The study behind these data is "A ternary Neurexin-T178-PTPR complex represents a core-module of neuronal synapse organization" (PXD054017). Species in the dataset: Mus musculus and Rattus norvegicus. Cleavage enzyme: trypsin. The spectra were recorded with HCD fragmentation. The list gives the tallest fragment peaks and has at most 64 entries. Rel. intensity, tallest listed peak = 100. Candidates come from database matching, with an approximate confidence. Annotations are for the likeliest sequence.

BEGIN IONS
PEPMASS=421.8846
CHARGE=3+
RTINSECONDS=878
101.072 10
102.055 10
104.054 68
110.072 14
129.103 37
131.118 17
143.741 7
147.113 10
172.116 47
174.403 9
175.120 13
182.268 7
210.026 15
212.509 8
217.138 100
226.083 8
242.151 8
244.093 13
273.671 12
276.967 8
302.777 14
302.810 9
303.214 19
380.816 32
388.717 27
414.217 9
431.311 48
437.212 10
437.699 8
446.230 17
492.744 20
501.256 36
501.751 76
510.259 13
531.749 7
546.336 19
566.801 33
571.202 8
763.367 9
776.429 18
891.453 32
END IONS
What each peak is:
- 147.113: y1
- 303.214: y2
- 431.311: y3
- 546.336: y4
- 273.671: y4^2
- 776.429: y6
- 388.717: y6^2
- 891.453: y7
- 446.230: y7^2
- 510.259: y8^2
- 566.801: y9^2
- 129.103: y1-18
- 501.256: y8-18^2
- 501.751: y8-17^2
- 217.138: a2
- 242.151: internal LQ
- 244.093: internal QD
- 101.072: imm. Q
- 102.055: imm. E
- 104.054: imm. M
Putative peptide: MLQDTEDKRK
Estimated confidence: 0.99
Precursor mass error: +2.4 ppm | Share of listed intensity explained: 68% | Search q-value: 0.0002 | Order not fixed by the main ion series: T5-E6